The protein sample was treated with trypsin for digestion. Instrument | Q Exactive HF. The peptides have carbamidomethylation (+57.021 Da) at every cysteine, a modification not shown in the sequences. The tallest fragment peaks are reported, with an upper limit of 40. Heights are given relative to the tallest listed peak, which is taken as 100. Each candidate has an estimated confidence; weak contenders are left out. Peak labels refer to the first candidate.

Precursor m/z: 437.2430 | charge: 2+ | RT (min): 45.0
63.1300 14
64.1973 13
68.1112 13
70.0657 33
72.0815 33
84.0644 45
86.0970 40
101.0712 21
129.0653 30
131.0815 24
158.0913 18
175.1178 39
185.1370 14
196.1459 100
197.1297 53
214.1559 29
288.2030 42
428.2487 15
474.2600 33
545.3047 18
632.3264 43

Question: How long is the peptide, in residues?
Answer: Residue count: 8.

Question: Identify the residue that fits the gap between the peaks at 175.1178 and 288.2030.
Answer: The gap comes to 113.0852. The residue that fits is leucine or isoleucine (L/I), residue mass 113.0841.

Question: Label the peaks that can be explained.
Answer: 175.12: y(1) +R; 288.20: y(2) +L; 474.26: y(4) +GE; 545.30: y(5) +A; 632.33: y(6) +S; 158.09: y(1)-NH3; 101.07: a(1); 214.16: a(2); 129.07: internal-AG; 86.10: immonium L/I

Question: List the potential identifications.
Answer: QISAGELR (confidence 0.99)

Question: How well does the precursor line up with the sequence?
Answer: Calculation gives m/z 437.2431, hence an error of -0.2 ppm.

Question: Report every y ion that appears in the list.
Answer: y1, y2, y4, y5 and y6.

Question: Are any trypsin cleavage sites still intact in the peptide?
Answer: No, none.

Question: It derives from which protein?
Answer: Large ribosomal subunit protein uL13 (rplM, A0A0H2ZMT8, Streptococcus pneumoniae), residues 88 to 95.